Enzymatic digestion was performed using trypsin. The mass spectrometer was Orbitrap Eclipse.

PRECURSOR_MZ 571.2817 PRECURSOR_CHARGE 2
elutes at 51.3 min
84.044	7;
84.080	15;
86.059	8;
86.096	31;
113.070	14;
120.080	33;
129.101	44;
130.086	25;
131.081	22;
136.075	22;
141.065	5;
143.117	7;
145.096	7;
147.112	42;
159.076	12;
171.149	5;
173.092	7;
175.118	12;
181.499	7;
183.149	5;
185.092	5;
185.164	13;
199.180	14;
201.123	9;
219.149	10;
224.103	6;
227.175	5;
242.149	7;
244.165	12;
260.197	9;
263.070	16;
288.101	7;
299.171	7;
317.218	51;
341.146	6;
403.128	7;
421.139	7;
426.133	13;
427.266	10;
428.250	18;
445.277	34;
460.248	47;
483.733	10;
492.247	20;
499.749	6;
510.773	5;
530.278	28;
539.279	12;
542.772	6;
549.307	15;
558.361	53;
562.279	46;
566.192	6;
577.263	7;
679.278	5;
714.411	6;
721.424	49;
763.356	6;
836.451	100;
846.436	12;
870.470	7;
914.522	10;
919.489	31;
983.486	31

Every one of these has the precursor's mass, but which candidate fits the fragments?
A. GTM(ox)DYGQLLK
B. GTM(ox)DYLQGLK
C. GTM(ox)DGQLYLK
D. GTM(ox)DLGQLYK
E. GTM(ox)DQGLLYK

B
Ion types: b and y; matched: 10 for A, 12 for B, 9 for C, 8 for D and 8 for E.

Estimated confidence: 99%
Peak annotations: Q-NH3 immonium at 84.044 | K-NH3 immonium at 84.080 | L/I immonium at 86.096 | y1-H2O at 129.101 | y1-NH3 at 130.086 | a2 at 131.081 | Y immonium at 136.075 | b2-H2O at 141.065 | y1 at 147.112 | b2 at 159.076 | int(LQ) at 242.149 | y2 at 260.197 | int(M(ox)D) at 263.070 | b3-H2O at 288.101 | int(LQG) at 299.171 | y3 at 317.218 | b4-H2O at 403.128 | b4 at 421.139 | int(M(ox)DY) at 426.133 | y4-H2O at 427.266 | y4-NH3 at 428.250 | y4 at 445.277 | y8-CH4SO^2+ at 460.248 | y8-NH3^2+ at 483.733 | y8^2+ at 492.247 | y9-CH4SO^2+ at 510.773 | parent-CH4SO^2+ at 539.279 | y9^2+ at 542.772 | y5 at 558.361 | parent-H2O^2+ at 562.279 | b5-H2O at 566.192 | b6-H2O at 679.278 | y6 at 721.424 | y7 at 836.451 | y8-CH4SO at 919.489 | y8 at 983.486